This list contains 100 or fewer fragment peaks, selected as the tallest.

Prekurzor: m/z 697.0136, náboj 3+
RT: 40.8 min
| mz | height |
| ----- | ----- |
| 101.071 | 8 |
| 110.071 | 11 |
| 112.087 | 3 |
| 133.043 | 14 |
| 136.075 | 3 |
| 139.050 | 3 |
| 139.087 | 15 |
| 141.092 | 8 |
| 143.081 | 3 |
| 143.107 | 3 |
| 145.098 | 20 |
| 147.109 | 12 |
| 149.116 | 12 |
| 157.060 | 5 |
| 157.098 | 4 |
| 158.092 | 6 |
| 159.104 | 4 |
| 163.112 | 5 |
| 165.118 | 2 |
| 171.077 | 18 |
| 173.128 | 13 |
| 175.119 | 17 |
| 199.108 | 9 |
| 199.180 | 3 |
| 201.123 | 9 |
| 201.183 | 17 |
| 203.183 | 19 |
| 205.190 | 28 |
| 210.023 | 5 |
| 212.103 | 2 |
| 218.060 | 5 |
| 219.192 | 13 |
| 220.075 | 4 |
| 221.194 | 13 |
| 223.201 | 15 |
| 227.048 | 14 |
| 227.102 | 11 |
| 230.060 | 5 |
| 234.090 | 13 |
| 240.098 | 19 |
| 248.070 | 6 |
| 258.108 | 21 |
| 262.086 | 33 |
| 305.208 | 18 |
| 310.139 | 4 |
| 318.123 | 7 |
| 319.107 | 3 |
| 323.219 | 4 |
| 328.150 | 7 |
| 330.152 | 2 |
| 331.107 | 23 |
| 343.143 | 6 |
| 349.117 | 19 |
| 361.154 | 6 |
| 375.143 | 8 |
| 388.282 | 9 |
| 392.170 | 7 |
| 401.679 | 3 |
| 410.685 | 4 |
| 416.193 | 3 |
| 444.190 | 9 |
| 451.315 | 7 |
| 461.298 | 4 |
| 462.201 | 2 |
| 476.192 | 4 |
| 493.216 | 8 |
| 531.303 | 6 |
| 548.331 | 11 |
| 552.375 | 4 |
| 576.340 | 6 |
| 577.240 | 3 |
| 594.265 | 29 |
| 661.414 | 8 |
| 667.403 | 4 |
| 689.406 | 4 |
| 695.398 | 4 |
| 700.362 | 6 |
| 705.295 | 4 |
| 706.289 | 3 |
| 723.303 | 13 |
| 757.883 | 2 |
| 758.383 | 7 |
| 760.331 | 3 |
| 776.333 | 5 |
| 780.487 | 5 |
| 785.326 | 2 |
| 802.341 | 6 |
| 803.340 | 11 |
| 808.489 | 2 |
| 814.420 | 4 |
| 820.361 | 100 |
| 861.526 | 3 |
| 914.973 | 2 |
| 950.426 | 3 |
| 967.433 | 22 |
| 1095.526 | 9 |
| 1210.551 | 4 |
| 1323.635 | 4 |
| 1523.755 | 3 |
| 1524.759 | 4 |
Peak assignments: 175.119 -> y(1) | 392.170 -> y(3) | 493.216 -> y(4) | 594.265 -> y(5) | 723.303 -> y(6) | 820.361 -> y(7) | 410.685 -> y(7)++ | 967.433 -> y(8) | 700.362 -> y(9)++ | 757.883 -> y(10)++ | 814.420 -> y(11)++ | 262.086 -> b(2) | 349.117 -> b(3) | 462.201 -> b(4) | 158.092 -> y(1)-NH3 | 318.123 -> y(2)-NH3 | 375.143 -> y(3)-NH3 | 476.192 -> y(4)-NH3 | 577.240 -> y(5)-NH3 | 705.295 -> y(6)-H2O | 706.289 -> y(6)-NH3 | 802.341 -> y(7)-H2O | 803.340 -> y(7)-NH3 | 401.679 -> y(7)-H2O++ | 331.107 -> b(3)-H2O | 444.190 -> b(4)-H2O | 234.090 -> a(2) | 310.139 -> int PET-H2O | 319.107 -> int TGC(+57.02) | 328.150 -> int PET | 343.143 -> int C(+57.02)SL-H2O | 361.154 -> int C(+57.02)SL | 661.414 -> int LDK(+304.21) | 695.398 -> int DK(+304.21)F | 808.489 -> int LDK(+304.21)F | 112.087 -> imm R-NH3 | 133.043 -> imm C(cam)
Potential peptides:
- TC(+57.02)SLLDK(+304.21)FPETTGC(+57.02)R (firm)
PTMs: carbamidomethylation on C2, an iTRAQ 8-plex tag on K7 and carbamidomethylation on C14
Molecular formula: C81[13C]7H145N24[15N]O29S2
Matched intensity: 46%
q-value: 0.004
From protein: Aspartyl/asparaginyl beta-hydroxylase (ASPH, A0A452GAT4)
Protein's organism: Capra hircus

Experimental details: The origin of the sample is Capra hircus. Conditions of this sample: strain: Anhui white goat; material: ovary; itraq mix: prepubertal and pubertal ovaries. Proteins were cut into peptides with trypsin. Recorded on Q Exactive HF.